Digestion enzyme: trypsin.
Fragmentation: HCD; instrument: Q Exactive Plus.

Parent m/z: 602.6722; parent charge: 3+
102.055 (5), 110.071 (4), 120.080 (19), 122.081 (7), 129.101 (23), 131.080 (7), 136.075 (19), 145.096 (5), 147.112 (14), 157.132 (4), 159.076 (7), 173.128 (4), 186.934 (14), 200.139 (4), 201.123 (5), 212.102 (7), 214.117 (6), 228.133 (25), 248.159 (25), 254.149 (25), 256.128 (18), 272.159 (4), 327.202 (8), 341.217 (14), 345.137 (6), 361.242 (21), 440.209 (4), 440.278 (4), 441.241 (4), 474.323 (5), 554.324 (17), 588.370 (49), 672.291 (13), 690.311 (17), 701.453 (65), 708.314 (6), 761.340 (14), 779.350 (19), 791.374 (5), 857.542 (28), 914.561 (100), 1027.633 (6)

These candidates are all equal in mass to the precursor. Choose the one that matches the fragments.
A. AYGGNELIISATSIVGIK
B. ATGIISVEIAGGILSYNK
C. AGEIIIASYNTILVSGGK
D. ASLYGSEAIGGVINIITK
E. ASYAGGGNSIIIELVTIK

D
The b and y ions that match come to 1 for A, 3 for B, 2 for C, 12 for D and 3 for E.

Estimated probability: 99%
Fragment assignments: imm E at 102.055, y1-H2O at 129.101, a2 at 131.080, imm Y at 136.075, y1 at 147.112, b2 at 159.076, int SL-CO at 173.128, int IN-CO at 200.139, int SL at 201.123, int GGV at 214.117, int IN at 228.133, y2 at 248.159, b3-H2O at 254.149, b3 at 272.159, int VIN at 327.202, int INI at 341.217, int GSEA at 345.137, y3 at 361.242, y4 at 474.323, y5 at 588.370, b7-H2O at 690.311, y6 at 701.453, b7 at 708.314, b8-H2O at 761.340, b8 at 779.350, y8 at 857.542, y9 at 914.561